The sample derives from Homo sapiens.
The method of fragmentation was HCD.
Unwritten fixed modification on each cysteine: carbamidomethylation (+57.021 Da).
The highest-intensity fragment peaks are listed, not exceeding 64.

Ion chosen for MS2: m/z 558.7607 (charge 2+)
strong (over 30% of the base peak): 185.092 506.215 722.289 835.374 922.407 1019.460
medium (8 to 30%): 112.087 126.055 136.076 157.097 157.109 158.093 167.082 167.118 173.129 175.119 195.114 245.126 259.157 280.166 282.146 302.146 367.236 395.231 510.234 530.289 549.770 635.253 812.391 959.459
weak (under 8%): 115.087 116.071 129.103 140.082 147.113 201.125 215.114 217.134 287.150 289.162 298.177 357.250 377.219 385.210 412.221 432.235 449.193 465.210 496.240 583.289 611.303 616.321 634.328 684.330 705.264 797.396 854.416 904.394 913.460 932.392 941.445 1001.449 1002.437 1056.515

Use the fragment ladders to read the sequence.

Neutral mass 1115.507 Da (precursor m/z 558.7607, 2+).

y series read C-terminus first; origin at water plus a proton (19.018):
y1 175.119: +156.101 = R
y ion 289.162: +114.043 = a mass that would fit N, or G + G
y ion 449.193: +160.031 = C(+57.02)
y ion 506.215: +57.022 = G
y ion 635.253: +129.038 = E
y ion 722.289: +87.036 = S
y ion 835.374: +113.085 = L/I
y ion 922.407: +87.033 = S
y ion 1019.460: +97.053 = P
The gap from the last y ion to the whole peptide (MH+) is 97.05, which corresponds to P

Start at 1.007 (a proton) and follow the b series from the N-terminus:
b2 195.114: +194.107 = a mass that would fit P + P
b3 282.146: +87.032 = S
b4 395.231: +113.085 = L/I
b6 611.303: +216.072 = a gap that fits D + T, or E + S (order open)

Together the steps give PPSLSEGC[114.043 Da]R, with each open stretch written as its mass. Any L could be I.

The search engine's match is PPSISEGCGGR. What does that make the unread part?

114.043: GG, 114.043 by calculation
Whole peptide: calculated 1115.503 Da, measured 1115.507.

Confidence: 99%
Peak annotations: 1019.460 y10 | 722.289 y7 | 922.407 y9 | 506.215 y5 | 835.374 y8 | 185.092 int PS | 175.119 y1 | 635.253 y6 | 158.093 y1-NH3 | 280.166 int PSI-H2O | 195.114 b2 | 282.146 b3 | 157.097 int PS-CO | 167.082 int PS-H2O | 173.129 int SI-CO | 112.087 Imm-R-NH3 | 395.231 b4 | 157.109 y1-H2O | 510.234 y10 2+ | 367.236 a4 | 167.118 a2 | 298.177 int PSI | 289.162 y3 | 201.125 int SI | 385.210 int PSIS | 904.394 y9-H2O | 1001.449 y10-H2O | 611.303 b6 | 449.193 y4 | 1002.437 y10-NH3 | 215.114 y2-NH3 | 377.219 b4-H2O | 705.264 y7-NH3